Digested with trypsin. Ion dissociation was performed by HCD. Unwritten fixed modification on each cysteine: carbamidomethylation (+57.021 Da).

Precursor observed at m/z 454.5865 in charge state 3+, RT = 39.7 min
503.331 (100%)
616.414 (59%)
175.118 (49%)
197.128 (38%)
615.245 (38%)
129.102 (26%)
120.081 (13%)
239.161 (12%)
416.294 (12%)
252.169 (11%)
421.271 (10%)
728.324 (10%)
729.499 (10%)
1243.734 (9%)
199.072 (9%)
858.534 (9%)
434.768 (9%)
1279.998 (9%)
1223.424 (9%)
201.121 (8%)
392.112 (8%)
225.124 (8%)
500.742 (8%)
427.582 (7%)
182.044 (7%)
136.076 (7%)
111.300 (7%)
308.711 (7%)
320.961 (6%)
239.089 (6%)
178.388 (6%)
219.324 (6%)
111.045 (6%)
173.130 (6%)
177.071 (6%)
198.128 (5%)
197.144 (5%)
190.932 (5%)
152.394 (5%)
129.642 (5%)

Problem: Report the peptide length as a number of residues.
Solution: Length: 11 residues.

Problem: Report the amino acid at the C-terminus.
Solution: Arginine [R].

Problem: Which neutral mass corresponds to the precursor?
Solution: 1360.738 Da, i.e. (m/z − 1.00728) × 3.

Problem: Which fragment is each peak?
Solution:
175.12  y1 +R
416.29  y3 +LK
503.33  y4 +S
252.17  y4^2
616.41  y5 +I
308.71  y5^2
729.50  y6 +L
858.53  y7 +E
225.12  b2-NH3
615.25  b5-H2O
728.32  b6-H2O
173.13  int IS-CO
201.12  int IS
392.11  int DM[+15.9949]E

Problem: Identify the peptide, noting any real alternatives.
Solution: QLDM[+15.9949]ELISLKR (99%)